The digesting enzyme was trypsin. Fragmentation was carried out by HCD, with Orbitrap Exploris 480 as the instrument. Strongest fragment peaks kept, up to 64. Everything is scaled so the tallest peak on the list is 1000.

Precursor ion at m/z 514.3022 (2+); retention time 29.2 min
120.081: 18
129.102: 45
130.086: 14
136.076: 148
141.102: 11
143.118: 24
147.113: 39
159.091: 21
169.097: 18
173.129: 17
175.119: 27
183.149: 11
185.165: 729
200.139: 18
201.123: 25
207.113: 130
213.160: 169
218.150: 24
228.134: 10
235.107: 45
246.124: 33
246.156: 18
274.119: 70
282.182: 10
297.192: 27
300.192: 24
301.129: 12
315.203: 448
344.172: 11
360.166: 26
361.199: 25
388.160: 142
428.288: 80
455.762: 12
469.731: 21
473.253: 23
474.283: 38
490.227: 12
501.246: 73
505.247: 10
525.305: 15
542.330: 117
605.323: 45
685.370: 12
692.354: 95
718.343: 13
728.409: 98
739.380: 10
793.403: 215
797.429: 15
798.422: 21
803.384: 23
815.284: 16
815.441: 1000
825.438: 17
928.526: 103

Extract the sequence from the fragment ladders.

The uncharged mass of the precursor at m/z 514.3022 (2+) is 1026.590 Da.

y series, read from the C-terminus, beginning at water plus a proton (19.018):
y1 147.113: +128.095 = K
y2 218.150: +71.037 = A
y3 315.203: +97.053 = P
y4 428.288: +113.085 = L/I
y5 542.330: +114.042 = N
y6 728.409: +186.079 = W
y7 815.441: +87.032 = S
y8 928.526: +113.085 = L/I
The gap from the last y ion to the whole peptide (MH+) is 99.07, which corresponds to V

Series: b; read from: N-terminus; start: a proton (1.007):
b2 213.160: +212.153 = a gap (could be L/I + V, in either order)
b3 300.192: +87.032 = S

VISWNLPAK matches; calculated mass 1026.586 Da. These steps cannot tell L from I.

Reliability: very strong, 99%
What each peak is:
815.44  y7
185.17  a2
315.20  y3
213.16  b2
388.16  int. SWN
542.33  y5
928.53  y8
728.41  y6
428.29  y4
501.25  int. ISWN
274.12  int. SW
129.10  y1-18
147.11  y1
246.12  int. SW-28
297.19  y3-18
201.12  y2-17
300.19  b3
218.15  y2
798.42  y7-17
159.09  W immonium
200.14  y2-18
169.10  int. PA
797.43  y7-18
525.31  y5-17
130.09  y1-17
455.76  y8-18^2
301.13  int. WN
141.10  int. PA-28
282.18  b3-18
228.13  int. NL